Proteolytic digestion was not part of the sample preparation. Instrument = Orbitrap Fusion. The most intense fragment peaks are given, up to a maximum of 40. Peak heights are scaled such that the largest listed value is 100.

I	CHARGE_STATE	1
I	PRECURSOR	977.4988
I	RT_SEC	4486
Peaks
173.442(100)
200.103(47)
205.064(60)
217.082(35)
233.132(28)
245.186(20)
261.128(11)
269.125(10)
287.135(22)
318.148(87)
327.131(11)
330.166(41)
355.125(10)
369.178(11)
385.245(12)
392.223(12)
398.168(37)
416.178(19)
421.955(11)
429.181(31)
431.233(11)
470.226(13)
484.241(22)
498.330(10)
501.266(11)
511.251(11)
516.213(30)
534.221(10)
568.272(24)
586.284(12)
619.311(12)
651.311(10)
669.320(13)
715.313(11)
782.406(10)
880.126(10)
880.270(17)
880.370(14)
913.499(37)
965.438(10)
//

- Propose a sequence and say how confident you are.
  - AQSELGM[Oxidation]LL - 99%

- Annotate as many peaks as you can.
  200.103 (b2); 245.186 (y2); 287.135 (b3); 318.148 (internal LGM[Oxidation]); 330.166 (internal SEL); 385.245 (y4-CH4SO); 392.223 (y3); 398.168 (b4-H2O); 416.178 (b4); 431.233 (y4-H2O); 498.330 (y5-CH4SO); 511.251 (b5-H2O); 568.272 (b6-H2O); 586.284 (b6); 669.320 (b7-CH4SO); 715.313 (b7-H2O); 782.406 (b8-CH4SO); 913.499 (prec-CH4SO)

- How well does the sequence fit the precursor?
  The calculated m/z is 977.4972, so the error is +1.6 ppm.